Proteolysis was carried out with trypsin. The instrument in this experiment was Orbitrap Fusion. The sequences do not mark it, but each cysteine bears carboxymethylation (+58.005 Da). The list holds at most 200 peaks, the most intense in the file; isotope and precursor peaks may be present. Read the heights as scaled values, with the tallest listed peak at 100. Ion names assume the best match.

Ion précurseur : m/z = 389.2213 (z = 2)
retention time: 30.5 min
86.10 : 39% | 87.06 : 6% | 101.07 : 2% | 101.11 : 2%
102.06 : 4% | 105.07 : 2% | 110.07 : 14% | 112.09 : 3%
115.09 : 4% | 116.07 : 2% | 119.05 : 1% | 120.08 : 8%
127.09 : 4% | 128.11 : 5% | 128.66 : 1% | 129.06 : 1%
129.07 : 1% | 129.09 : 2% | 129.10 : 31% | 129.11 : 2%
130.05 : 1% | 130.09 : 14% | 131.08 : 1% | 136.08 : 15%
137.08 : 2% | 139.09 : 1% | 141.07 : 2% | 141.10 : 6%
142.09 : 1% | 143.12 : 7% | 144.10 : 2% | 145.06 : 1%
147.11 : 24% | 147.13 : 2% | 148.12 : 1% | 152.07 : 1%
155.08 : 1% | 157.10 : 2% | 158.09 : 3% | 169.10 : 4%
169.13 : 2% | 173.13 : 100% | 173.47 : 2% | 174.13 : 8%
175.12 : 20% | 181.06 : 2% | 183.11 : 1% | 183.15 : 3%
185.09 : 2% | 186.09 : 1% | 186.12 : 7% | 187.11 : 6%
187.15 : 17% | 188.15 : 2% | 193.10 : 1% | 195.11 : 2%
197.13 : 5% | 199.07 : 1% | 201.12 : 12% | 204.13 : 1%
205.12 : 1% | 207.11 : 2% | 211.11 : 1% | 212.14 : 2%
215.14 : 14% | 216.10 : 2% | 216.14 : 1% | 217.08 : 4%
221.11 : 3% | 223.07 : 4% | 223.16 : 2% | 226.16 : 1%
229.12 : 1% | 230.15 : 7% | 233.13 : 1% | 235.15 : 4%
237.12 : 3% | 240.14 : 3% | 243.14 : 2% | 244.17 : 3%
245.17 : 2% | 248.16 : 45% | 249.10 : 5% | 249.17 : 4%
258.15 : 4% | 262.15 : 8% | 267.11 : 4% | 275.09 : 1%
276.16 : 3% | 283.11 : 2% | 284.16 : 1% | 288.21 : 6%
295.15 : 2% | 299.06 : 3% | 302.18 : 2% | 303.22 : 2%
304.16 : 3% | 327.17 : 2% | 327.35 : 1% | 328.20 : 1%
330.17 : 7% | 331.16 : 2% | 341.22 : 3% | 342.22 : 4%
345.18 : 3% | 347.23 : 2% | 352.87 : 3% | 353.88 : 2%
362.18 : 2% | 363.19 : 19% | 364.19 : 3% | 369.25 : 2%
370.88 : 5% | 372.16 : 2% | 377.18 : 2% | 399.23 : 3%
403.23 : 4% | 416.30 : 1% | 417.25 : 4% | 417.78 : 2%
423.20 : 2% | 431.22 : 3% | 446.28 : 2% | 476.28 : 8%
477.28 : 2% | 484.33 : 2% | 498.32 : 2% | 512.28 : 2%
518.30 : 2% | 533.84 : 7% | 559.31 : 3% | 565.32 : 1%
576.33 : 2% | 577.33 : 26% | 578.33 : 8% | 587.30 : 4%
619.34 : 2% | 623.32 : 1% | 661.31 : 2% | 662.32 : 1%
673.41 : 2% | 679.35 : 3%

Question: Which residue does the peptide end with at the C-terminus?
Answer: That is lysine (K).

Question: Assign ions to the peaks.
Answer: 147.11: y1 +K, 248.16: y2 +T, 363.19: y3 +D, 476.28: y4 +L, 577.33: y5 +T, 201.12: b2 +SL, 302.18: b3 +T, 129.10: y1-H2O, 130.09: y1-NH3, 230.15: y2-H2O, 345.18: y3-H2O, 559.31: y5-H2O, 183.11: b2-H2O, 284.16: b3-H2O, 512.28: b5-H2O, 173.13: a2, 187.15: internal LT-CO, 197.13: internal LT-H2O, 199.07: internal DT-H2O, 215.14: internal LT, 217.08: internal DT, 229.12: internal LD, 330.17: internal TLD, 431.22: internal TLDT, 86.10: imm. L/I, 101.11: imm. K, 148.12: y1 iso1, 174.13: a2 iso1, 188.15: internal LT-CO iso1, 249.17: y2 iso1, 364.19: y3 iso1, 477.28: y4 iso1, 578.33: y5 iso1

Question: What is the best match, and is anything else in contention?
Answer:
  SLTLDTK (prob. 0.90)

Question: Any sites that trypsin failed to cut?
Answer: No, none.

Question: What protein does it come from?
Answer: Leukotriene A-4 hydrolase (Lta4h, P24527), residues 52 to 58.